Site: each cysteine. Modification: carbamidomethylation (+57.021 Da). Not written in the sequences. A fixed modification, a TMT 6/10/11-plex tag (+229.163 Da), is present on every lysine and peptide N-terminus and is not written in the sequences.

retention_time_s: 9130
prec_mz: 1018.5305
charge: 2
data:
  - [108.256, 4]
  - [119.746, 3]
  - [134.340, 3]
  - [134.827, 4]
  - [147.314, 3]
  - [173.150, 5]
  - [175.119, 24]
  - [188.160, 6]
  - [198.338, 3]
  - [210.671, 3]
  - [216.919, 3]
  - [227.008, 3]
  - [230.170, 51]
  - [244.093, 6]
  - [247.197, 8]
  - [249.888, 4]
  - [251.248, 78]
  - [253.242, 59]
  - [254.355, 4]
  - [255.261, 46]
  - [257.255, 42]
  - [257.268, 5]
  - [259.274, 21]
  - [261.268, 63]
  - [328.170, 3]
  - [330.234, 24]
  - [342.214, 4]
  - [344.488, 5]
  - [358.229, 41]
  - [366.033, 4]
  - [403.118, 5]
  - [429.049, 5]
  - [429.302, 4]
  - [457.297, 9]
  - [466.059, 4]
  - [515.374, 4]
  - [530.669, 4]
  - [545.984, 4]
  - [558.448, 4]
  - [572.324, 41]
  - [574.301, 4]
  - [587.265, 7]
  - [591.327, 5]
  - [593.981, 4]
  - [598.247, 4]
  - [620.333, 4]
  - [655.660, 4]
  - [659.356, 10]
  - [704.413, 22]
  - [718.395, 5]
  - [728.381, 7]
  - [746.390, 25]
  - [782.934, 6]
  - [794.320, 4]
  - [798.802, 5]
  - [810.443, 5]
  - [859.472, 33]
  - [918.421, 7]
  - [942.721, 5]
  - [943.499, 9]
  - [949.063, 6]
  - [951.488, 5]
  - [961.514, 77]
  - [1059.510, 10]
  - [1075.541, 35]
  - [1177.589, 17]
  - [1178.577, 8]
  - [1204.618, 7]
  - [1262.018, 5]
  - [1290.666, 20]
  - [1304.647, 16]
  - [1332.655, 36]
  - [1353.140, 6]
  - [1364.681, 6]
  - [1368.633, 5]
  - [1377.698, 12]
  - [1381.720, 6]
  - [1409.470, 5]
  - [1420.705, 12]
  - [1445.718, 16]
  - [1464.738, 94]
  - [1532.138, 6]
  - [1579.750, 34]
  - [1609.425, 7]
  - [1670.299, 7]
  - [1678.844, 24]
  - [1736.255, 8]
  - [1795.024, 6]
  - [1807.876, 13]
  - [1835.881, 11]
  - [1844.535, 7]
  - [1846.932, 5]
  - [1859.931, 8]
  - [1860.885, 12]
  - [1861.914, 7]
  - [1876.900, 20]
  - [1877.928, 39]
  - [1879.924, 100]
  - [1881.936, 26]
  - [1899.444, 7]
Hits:
1) QVDSSLTDQEIMTLAR	99%
PTMs: only the fixed ones
Formula: C82[13C]4H147N22[15N]O31S
Precursor error: +0.3 ppm
Backbone bonds with an ion: 10 of 15
Neutral mass: 2035.046 Da
Peak labels: {"y1": 175.119, "whole tag": 230.170, "internal DQ": 244.093, "a1": 330.234, "y3-17": 342.214, "b1": 358.229, "a2": 429.302, "b2": 457.297, "b3": 572.324, "y5-17": 574.301, "y5": 591.327, "b4": 659.356, "y6": 704.413, "a5": 718.395, "b5-18": 728.381, "b5": 746.390, "b6": 859.472, "b7-17": 943.499, "y8": 961.514, "y9-17": 1059.510, "b8": 1075.541, "y10": 1177.589, "y11": 1290.666, "a10": 1304.647, "b10": 1332.655, "y12": 1377.698, "b11": 1445.718, "y13": 1464.738, "y14": 1579.750, "y15": 1678.844}

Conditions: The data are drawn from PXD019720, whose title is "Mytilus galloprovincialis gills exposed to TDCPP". Taxonomy: Mytilus galloprovincialis. Enzymatic digestion was performed using trypsin. The experiment used LTQ Orbitrap Elite as its mass spectrometer.